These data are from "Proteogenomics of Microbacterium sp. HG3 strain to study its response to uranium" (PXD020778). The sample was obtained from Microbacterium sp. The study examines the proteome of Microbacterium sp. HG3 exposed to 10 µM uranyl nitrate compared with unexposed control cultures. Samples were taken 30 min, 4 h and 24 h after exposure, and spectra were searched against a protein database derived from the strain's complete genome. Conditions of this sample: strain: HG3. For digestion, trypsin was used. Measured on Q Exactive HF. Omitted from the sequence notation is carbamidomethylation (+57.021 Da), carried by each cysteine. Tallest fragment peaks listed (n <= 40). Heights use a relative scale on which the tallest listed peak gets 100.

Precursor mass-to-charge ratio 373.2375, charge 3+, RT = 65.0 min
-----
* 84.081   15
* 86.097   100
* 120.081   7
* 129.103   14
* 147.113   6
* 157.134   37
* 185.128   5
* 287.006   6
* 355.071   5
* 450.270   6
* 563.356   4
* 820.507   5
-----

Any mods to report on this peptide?
None.

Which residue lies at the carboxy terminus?
Lysine, written K.

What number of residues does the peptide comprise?
10 amino acid residues.

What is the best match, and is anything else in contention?
LAIEKIFGVK (0.99)

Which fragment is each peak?
84.081 is imm(K-NH3), 86.097 is imm(L/I), 120.081 is imm(F), 129.103 is y1-H2O, 147.113 is y1, 157.134 is a2, 185.128 is b2, 450.270 is y4, 563.356 is y5

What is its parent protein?
Large ribosomal subunit protein uL23 (rplW, A0A4Y3QG40, Microbacterium testaceum), residues 45 to 54 (other genes whose proteins hold it: 1).